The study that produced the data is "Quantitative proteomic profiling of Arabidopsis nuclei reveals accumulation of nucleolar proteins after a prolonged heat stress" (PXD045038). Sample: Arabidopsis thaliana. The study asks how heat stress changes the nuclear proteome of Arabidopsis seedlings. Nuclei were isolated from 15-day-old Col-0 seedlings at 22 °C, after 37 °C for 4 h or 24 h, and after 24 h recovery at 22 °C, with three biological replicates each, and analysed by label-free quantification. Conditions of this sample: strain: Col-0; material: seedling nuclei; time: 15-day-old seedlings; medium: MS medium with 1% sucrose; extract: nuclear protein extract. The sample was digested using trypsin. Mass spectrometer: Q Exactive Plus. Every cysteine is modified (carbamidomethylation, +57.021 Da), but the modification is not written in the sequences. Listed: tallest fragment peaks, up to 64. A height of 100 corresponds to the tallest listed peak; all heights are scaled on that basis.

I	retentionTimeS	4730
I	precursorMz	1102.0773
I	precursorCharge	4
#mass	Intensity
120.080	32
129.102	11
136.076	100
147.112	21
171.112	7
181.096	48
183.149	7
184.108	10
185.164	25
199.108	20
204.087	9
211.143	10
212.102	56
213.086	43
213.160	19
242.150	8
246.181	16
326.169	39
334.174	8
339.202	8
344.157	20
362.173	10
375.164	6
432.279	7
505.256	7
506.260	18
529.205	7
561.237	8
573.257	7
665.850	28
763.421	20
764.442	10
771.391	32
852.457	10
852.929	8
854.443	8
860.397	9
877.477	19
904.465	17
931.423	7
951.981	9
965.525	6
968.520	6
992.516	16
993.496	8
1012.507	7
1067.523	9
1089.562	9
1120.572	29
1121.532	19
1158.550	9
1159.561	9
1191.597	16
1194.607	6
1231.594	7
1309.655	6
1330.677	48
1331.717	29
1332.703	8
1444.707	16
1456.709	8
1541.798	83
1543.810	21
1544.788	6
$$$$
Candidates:
1) IVNGPGGYILQDVPHLIDYLPDLPTYPNPLQDNPAYSVVK | probable
Formula: C205H310N48O60 | Calculated monoisotopic mass: 4404.2682 Da | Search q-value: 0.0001 | Order taken from the database: I1-V2, N3-L20, P21-L23, P24-T25, P27-N28, P29-L30, P34-Y36, S37-V38
What each peak is:
129.102  y1-H2O
136.076  imm(Y)
147.112  y1
171.112  int(PT-CO)
181.096  int(PT-H2O)
183.149  int(LP-CO)
184.108  int(PN-CO)
185.164  a2
199.108  int(PT)
211.143  int(LP)
212.102  int(PN)
213.086  int(PD)
213.160  b2
242.150  int(LQ)
246.181  y2
326.169  int(LPD)
334.174  int(GYI)
339.202  int(PLQ)
375.164  int(YPN)
432.279  y4
665.850  y12 2+
763.421  y7
771.391  y14 2+
852.929  y15 2+
854.443  b9-NH3
877.477  y8
951.981  y17 2+
992.516  y9
1089.562  b20 2+
1120.572  y10
1309.655  b13-NH3
1330.677  y12
1541.798  y14
1543.810  b15-NH3